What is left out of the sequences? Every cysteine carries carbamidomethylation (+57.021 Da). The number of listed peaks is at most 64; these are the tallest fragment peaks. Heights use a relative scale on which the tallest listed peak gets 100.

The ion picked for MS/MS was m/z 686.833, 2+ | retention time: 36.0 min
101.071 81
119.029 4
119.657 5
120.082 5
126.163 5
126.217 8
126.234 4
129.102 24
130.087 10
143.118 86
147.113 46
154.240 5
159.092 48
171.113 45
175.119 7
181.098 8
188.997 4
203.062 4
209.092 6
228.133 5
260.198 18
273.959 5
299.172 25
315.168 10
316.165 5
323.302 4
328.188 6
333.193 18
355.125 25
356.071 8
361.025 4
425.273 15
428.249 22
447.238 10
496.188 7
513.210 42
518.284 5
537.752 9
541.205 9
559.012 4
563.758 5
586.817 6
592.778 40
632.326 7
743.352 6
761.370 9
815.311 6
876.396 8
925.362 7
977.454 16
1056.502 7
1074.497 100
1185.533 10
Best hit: AVQPTDENEEIK (confidence 0.99)
Chemical formula: C57H93N15O24
Calculated mass: 1371.6518 Da
Bonds covered: 9 of 11
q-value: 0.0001
Measured neutral mass: 1371.651 Da
Peak annotations: 147.113 -> y1; 260.198 -> y2; 518.284 -> y4; 632.326 -> y5; 761.370 -> y6; 876.396 -> y7; 977.454 -> y8; 1074.497 -> y9; 537.752 -> y9^2; 171.113 -> b2; 299.172 -> b3; 129.102 -> y1-18; 130.087 -> y1-17; 743.352 -> y6-18; 1185.533 -> y10-17; 592.778 -> y10-18^2; 143.118 -> a2; 228.133 -> internal VQ; 101.071 -> Q immonium

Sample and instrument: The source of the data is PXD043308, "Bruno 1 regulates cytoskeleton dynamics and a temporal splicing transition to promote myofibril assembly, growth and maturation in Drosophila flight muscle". Material from Drosophila melanogaster was analysed. Sample conditions: material: flight muscle. Digest: trypsin. The spectra come from Q Exactive HF, and fragmentation was by HCD.